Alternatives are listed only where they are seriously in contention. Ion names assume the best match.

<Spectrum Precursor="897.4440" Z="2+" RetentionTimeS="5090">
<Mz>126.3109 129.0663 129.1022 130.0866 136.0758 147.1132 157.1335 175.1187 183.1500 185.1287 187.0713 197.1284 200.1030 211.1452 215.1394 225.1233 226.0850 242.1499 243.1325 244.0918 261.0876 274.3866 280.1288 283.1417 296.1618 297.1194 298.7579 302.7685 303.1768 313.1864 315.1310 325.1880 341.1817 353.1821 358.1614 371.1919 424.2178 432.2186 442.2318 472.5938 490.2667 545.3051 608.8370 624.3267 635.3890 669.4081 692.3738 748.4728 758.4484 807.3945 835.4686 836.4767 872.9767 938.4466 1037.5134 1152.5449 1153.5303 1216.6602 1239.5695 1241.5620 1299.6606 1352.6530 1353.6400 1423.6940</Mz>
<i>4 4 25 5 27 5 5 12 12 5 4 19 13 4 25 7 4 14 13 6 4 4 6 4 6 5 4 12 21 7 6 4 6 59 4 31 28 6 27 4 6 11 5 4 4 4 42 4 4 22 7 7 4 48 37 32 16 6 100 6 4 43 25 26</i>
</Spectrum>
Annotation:
- 175.12: y1
- 303.18: y2
- 432.22: y3
- 545.31: y4
- 692.37: y5
- 807.39: y6
- 938.45: y7
- 1037.51: y8
- 1152.54: y9
- 1239.57: y10
- 1352.65: y11
- 1423.69: y12
- 243.13: b2
- 371.19: b3
- 442.23: b4
- 225.12: b2-H2O
- 353.18: b3-H2O
- 424.22: b4-H2O
- 624.33: b6-H2O
- 215.14: a2
- 157.13: int(AL-CO)
- 185.13: int(AL)
- 200.10: int(QA)
- 242.15: int(IQ)
- 313.19: int(IQA)
Putative peptide: EIQALSDVMDFLEQR [99%]
Modified residues: none; Chemical formula: C77H124N20O27S; Intensity explained: 69%; Bond coverage: 13 of 14; Measured neutral mass: 1792.873 Da

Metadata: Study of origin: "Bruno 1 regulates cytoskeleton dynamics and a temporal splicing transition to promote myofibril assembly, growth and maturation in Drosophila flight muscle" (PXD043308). Sample: Drosophila melanogaster. Sample conditions: material: flight muscle. Enzyme used for proteolysis: trypsin. MS2 spectra: HCD, acquired on Q Exactive HF.